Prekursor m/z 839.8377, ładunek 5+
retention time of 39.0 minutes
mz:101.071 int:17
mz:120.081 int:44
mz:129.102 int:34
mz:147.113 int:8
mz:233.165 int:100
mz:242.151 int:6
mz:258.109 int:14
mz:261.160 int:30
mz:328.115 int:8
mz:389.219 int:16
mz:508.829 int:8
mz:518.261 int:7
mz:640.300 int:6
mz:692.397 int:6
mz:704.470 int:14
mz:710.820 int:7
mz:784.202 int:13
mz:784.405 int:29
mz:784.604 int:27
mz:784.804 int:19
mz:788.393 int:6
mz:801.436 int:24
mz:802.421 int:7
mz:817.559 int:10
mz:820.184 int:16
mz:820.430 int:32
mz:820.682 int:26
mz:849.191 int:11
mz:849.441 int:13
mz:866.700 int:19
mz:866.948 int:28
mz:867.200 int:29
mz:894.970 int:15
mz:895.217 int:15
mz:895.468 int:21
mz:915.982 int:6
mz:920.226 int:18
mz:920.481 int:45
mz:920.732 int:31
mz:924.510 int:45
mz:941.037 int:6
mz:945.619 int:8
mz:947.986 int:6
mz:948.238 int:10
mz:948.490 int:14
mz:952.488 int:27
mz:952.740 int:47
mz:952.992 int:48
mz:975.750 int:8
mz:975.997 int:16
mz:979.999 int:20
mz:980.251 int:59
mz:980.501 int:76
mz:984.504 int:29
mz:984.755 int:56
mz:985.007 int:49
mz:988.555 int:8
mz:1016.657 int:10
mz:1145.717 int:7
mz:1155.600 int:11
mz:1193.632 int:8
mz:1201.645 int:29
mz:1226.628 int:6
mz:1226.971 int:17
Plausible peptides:
1) FIQETLADFRESGADLPDDVKPEYAEIEAQLSLKTKK, 90%
Theoretical neutral mass: 4194.1372 Da | Precursor error: +3.5 ppm | Bond coverage: 12 of 36 | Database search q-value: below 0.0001 | Protein match: oligopeptidase A (Amuc_2167, B2UPU6) | Position in protein: 130-166 | Species: Akkermansia muciniphila | Residues the ladder does not order: F1-I2, T5-L16, P17-D19, P22-E28, S32-K36
What each peak is:
101.071  Imm-Q
120.081  Imm-F
129.102  y1-18
147.113  y1
233.165  a2
261.160  b2
328.115  internal PDD
389.219  b3
508.829  y9^2
518.261  b4
692.397  y18^3
704.470  y6
801.436  y21^3
817.559  y7
924.510  y16^2
945.619  y8
988.555  y17^2
1016.657  y9
1201.645  y21^2
1226.628  y33^3
1226.971  y33^3 isotope

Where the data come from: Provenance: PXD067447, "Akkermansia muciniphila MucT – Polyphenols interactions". In terms of species, the sample is from Akkermansia muciniphila ATCC BAA-835. Cleavage enzyme: trypsin. Instrument: Orbitrap Exploris 480 (fragmentation by HCD).